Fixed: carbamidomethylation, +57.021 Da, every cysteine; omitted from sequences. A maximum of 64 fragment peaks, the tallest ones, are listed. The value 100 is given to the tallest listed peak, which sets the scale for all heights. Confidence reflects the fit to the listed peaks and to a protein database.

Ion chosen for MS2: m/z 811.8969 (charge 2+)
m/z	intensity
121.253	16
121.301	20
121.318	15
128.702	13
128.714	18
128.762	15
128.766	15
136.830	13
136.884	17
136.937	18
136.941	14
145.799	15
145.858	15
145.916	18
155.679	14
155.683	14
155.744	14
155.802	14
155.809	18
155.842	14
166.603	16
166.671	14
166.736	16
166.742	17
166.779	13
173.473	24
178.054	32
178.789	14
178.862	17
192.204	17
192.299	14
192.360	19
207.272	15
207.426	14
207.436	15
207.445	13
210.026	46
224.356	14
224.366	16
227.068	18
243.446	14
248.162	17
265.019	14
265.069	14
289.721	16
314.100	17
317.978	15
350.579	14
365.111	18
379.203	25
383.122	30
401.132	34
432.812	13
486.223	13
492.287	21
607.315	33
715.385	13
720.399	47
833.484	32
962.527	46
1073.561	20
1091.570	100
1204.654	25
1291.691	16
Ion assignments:
m/z 227.068: b2-H2O
m/z 248.162: y2
m/z 314.100: b3-H2O
m/z 379.203: y3
m/z 401.132: b4-H2O
m/z 492.287: y4
m/z 607.315: y5
m/z 720.399: y6
m/z 833.484: y7
m/z 962.527: y8
m/z 1073.561: y9-H2O
m/z 1091.570: y9
m/z 1204.654: y10
m/z 1291.691: y11
Potential peptides:
1. EDSSIEEIIDLMTK: high
PTMs: none
Molecular formula: C68H115N15O28S
Calculated monoisotopic mass: 1621.7757 Da
Backbone bonds with an ion: 10 of 13
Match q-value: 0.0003
Observed mass: 1621.779 Da
Order not fixed by the main ion series: E1-S3, T13-K14

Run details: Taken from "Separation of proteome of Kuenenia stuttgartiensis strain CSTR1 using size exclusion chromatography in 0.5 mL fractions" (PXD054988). The material is from Candidatus Kuenenia stuttgartensis. Recorded for this sample: run type: fraction series; strain: CSTR1; material: cell extract; extract: size exclusion fraction F3 (0.5 mL); fraction: F3. The enzyme used for digestion was trypsin. Mass spectrometer Orbitrap Fusion, fragmentation HCD.